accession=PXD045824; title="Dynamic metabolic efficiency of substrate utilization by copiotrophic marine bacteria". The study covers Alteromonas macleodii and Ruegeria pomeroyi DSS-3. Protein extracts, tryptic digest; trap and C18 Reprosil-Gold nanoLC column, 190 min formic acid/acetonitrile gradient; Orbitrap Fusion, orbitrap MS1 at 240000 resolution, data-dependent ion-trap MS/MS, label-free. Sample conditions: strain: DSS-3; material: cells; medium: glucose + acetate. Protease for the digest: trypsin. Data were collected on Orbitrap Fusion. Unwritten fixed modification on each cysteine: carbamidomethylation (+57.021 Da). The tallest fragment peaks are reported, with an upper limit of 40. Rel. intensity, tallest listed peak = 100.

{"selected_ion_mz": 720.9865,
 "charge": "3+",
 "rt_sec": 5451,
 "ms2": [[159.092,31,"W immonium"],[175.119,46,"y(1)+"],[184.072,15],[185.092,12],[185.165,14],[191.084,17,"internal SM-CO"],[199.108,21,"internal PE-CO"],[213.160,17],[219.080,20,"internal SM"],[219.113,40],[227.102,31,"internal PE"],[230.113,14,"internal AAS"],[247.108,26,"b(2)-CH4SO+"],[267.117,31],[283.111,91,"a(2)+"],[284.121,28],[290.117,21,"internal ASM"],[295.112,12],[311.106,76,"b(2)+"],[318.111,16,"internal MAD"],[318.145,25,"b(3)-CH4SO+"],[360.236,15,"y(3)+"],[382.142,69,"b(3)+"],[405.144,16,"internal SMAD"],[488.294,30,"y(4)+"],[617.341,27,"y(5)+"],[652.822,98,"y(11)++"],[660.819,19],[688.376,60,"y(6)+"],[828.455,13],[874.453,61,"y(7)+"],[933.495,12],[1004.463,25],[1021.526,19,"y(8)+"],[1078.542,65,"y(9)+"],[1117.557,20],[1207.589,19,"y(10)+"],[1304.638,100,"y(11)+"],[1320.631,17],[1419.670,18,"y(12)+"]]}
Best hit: M(+15.99)YAASMADPEGFWAEQGKR
Certainty: probable, 95%
Modified residues: oxidation on M1; Elemental formula: C94H137N25O30S2; Theoretical neutral mass: 2159.9405 Da; Error: -1.3 ppm; Share of listed intensity explained: 79%; Cleavages seen: 13 of 18; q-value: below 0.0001; Protein: Acetyl-coenzyme A synthetase (acs, Q5LSF5); Location: 32-50; Organism: Ruegeria pomeroyi; Neutral mass: 2159.938 Da; Order not fixed by the main ion series: M1-Y2, A4-A7, G17-K18